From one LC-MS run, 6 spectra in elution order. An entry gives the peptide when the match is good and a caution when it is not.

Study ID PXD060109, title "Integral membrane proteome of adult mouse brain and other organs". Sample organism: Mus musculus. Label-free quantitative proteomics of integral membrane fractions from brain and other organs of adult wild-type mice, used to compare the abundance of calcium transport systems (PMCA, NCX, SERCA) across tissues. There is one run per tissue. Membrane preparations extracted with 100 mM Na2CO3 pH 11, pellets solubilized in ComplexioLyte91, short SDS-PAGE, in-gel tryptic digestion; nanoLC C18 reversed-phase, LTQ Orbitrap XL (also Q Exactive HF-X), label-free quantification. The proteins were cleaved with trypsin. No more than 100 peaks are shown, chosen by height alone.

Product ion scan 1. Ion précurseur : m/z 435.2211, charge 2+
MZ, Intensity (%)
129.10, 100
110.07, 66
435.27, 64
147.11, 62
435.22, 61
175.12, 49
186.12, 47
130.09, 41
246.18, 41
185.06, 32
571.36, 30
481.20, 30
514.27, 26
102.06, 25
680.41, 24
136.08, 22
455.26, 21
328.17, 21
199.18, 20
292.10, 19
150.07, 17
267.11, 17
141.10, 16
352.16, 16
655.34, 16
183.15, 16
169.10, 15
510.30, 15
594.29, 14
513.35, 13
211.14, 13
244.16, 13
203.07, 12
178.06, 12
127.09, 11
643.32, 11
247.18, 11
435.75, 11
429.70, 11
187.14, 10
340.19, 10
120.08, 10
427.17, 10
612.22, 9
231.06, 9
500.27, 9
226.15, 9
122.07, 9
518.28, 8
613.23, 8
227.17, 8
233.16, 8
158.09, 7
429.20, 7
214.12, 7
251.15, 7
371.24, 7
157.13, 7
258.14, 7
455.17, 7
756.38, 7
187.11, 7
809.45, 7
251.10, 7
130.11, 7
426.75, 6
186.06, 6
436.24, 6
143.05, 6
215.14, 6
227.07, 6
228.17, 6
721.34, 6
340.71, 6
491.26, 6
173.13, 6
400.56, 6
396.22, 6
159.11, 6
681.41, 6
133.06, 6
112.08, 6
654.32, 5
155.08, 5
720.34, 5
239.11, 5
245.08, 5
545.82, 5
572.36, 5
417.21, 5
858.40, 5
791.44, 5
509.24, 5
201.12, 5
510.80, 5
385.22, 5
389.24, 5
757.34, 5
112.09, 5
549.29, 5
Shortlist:
1. (fo)-SVHELEK, probability 0.55
2. S(fo)VHELEK, probability 0.30
Same sequence; the site is what is uncertain.
Fragment matches, assuming the first:
129.10,y1-H2O
110.07,Imm-H
147.11,y1
435.22,precursor(2+)
130.09,y1-NH3
481.20,b4
102.06,Imm-E
328.17,y5(2+)
352.16,b3
655.34,y5
594.29,b5
500.27,y4-H2O
518.28,y4
258.14,y2-H2O
187.11,a2
130.11,y1-H2O isotope
509.24,int. HELE
389.24,y3

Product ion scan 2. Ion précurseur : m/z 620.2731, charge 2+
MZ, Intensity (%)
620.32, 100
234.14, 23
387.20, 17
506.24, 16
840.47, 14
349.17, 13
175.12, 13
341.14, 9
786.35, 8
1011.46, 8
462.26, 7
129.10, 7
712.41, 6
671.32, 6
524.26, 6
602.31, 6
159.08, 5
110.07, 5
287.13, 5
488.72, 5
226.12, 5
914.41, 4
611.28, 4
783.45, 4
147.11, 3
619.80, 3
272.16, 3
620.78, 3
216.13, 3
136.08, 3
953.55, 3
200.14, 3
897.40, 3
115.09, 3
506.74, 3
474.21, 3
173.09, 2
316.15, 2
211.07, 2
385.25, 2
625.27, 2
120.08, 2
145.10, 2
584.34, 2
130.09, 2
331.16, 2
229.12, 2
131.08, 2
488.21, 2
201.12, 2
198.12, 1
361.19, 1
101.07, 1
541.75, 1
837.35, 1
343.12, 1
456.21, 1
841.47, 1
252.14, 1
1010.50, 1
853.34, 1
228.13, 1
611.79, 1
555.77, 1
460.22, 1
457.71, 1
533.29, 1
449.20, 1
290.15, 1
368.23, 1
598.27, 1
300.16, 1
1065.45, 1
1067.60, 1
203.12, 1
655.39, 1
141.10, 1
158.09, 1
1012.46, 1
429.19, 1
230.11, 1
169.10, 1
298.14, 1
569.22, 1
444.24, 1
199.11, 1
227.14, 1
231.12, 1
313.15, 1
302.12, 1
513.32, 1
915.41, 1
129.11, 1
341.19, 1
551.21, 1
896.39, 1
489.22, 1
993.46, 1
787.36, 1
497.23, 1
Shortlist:
1. (fo)-EAPQDFHPDR, probability 0.85
Fragment matches:
387.20,y3
506.24,y8(2+)
175.12,y1
341.14,int. PQD
786.35,y6
1011.46,y8
671.32,y5
524.26,y4
110.07,Imm-H
914.41,y7
506.74,y8(2+) isotope
211.07,b2-H2O
625.27,int. PQDFH
120.08,Imm-F
488.21,int. PQDF
101.07,Imm-Q
541.75,y9(2+)
853.34,b7
457.71,y7(2+)
449.20,y7-NH3(2+)
290.15,y2
158.09,y1-NH3
1012.46,y8 isotope
298.14,a3
569.22,b5
915.41,y7 isotope
129.11,Imm-R
551.21,b5-H2O
896.39,y7-H2O
489.22,int. PQDF isotope
787.36,y6 isotope
497.23,y8-H2O(2+)

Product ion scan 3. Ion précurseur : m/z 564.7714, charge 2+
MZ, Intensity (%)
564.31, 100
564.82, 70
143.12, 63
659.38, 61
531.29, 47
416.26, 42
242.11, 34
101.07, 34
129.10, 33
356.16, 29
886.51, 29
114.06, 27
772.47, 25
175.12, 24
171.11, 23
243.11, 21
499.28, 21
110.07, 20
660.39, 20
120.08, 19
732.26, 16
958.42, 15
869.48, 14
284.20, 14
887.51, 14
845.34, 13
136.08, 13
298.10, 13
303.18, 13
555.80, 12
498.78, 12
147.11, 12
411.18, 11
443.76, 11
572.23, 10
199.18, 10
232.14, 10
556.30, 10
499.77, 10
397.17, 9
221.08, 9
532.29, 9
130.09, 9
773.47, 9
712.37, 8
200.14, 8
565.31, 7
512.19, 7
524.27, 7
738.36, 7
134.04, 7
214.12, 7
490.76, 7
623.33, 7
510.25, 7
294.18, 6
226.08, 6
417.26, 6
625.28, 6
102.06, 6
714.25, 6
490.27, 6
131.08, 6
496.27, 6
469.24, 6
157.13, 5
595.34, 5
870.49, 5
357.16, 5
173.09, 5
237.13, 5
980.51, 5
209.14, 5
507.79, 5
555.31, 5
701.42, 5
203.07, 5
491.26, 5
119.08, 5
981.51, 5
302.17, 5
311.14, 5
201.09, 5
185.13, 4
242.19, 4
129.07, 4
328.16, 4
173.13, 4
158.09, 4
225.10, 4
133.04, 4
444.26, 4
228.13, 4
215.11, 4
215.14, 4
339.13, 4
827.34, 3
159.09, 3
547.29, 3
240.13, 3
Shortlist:
1. GILLC(cam)HVDSD, probability 0.85
Fragment matches:
143.12,a2
171.11,b2
110.07,Imm-H
732.26,y6
958.42,y8
284.20,b3
845.34,y7
572.23,y5
221.08,y2
134.04,y1
714.25,y6-H2O
203.07,y2-H2O
133.04,Imm-C(cam)
827.34,y7-H2O

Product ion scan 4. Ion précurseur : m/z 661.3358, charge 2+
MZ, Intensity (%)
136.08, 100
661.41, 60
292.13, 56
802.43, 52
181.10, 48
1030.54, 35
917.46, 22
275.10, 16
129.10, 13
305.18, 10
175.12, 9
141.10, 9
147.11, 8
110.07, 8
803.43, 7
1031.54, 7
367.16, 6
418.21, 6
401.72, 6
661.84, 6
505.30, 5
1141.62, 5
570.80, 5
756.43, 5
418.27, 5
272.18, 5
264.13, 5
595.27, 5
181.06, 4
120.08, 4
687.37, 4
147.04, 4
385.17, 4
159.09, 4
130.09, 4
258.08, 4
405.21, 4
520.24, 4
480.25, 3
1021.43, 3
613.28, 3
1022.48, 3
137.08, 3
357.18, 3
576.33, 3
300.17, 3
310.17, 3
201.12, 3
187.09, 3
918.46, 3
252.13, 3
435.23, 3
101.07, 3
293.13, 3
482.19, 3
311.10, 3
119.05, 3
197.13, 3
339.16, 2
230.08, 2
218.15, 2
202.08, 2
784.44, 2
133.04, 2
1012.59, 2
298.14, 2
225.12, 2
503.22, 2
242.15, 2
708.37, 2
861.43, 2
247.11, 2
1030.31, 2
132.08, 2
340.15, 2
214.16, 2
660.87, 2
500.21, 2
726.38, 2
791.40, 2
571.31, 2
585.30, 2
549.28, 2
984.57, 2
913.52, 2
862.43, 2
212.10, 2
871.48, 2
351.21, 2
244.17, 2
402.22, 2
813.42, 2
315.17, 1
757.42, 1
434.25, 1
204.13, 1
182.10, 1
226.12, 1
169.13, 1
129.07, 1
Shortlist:
1. YQLDPT(fo)ASISAK, probability 0.90
Fragment matches:
136.08,Imm-Y
292.13,b2
802.43,y8
1030.54,y10
917.46,y9
275.10,b2-NH3
129.10,y1-H2O
305.18,y3
147.11,y1
803.43,y8 isotope
1031.54,y10 isotope
401.72,y8(2+)
505.30,y5
570.80,y11-H2O(2+)
264.13,a2
687.37,y7-H2O
385.17,int. PT(fo)AS
130.09,y1-NH3
405.21,b3
520.24,b4
137.08,Imm-Y isotope
357.18,int. QLD
576.33,y6
201.12,y2-NH3
918.46,y9 isotope
101.07,Imm-Q
293.13,b2 isotope
218.15,y2
242.15,int. QL
214.16,int. QL-CO
402.22,y8(2+) isotope

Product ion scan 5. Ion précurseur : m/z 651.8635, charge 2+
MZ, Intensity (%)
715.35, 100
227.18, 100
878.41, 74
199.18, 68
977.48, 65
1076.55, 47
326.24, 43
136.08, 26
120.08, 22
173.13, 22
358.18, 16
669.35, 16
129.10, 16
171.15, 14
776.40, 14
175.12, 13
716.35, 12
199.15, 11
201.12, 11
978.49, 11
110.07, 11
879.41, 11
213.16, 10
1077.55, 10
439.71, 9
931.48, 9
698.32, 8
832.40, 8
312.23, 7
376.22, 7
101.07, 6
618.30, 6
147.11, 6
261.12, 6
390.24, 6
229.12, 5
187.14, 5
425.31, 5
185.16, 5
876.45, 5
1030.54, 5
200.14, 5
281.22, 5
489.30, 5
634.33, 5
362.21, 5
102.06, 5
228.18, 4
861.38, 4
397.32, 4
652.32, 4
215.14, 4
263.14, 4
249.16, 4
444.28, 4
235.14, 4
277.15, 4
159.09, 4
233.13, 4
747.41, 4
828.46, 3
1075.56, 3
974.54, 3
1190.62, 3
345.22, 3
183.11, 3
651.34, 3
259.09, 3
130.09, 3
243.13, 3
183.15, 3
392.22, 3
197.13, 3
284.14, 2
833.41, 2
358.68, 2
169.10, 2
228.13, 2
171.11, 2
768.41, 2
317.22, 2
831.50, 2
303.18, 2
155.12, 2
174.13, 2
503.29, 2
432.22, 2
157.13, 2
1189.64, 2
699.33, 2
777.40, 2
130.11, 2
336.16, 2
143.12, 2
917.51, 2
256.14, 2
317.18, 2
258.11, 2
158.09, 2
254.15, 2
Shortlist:
1. LLVVYPWT(fo)QR, probability 0.90
Fragment matches:
715.35,y5
227.18,b2
878.41,y6
199.18,a2
977.48,y7
1076.55,y8
326.24,b3
136.08,Imm-Y
358.18,y5(2+)
175.12,y1
716.35,y5 isotope
978.49,y7 isotope
213.16,int. LV
1077.55,y8 isotope
439.71,y6(2+)
698.32,y5-NH3
312.23,int. LVV
101.07,Imm-Q
618.30,y4
261.12,int. YP
425.31,b4
185.16,int. LV-CO
362.21,int. VVY
228.18,b2 isotope
861.38,y6-NH3
397.32,a4
263.14,int. VY
235.14,int. VY-CO
159.09,Imm-W
233.13,int. YP-CO
284.14,int. PW
358.68,y5(2+) isotope
303.18,y2
432.22,y3
1189.64,y9
699.33,y5-NH3 isotope
256.14,int. PW-CO
258.11,int. T(fo)Q
158.09,y1-NH3

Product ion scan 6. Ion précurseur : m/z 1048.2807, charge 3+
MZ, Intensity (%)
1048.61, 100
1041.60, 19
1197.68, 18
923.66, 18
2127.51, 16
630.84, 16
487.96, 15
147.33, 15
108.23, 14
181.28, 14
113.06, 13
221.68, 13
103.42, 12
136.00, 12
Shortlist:
1. SSLSTQVIPAIYILLFVVGVPANIVTLWK via the M+1 peak, probability 0.50
Fragment matches:
1041.60,y9
1197.68,y11